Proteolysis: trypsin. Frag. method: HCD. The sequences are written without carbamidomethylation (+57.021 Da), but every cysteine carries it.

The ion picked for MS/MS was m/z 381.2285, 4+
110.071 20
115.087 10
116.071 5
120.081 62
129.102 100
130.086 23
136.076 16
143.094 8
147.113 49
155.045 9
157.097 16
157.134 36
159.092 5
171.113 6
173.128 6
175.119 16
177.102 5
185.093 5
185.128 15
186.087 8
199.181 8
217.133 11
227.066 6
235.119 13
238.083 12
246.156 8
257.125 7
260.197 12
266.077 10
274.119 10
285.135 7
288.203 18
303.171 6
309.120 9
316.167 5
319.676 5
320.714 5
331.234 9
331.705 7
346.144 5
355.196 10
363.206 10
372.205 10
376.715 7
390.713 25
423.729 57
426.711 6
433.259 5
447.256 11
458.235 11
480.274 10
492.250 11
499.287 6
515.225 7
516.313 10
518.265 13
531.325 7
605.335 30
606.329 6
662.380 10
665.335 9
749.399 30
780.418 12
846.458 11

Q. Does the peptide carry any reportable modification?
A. Modifications to report: none.

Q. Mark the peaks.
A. 147.113 -> y1+, 260.197 -> y2+, 331.234 -> y3+, 516.313 -> y5+, 319.676 -> b5++, 355.196 -> b6++, 780.418 -> b7+, 390.713 -> b7++, 447.256 -> b8++, 129.102 -> y1-H2O+, 130.086 -> y1-NH3+, 499.287 -> y5-NH3+, 257.125 -> int GQA, 110.071 -> imm H

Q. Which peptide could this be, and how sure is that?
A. {"KLMHQAALLGQALK": "99%"}

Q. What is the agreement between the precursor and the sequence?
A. A theoretical m/z of 381.2288 puts the error at -0.8 ppm.

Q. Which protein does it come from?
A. Thioredoxin reductase 1, cytoplasmic (Txnrd1, Q9JMH6, Mus musculus), residues 182 to 195.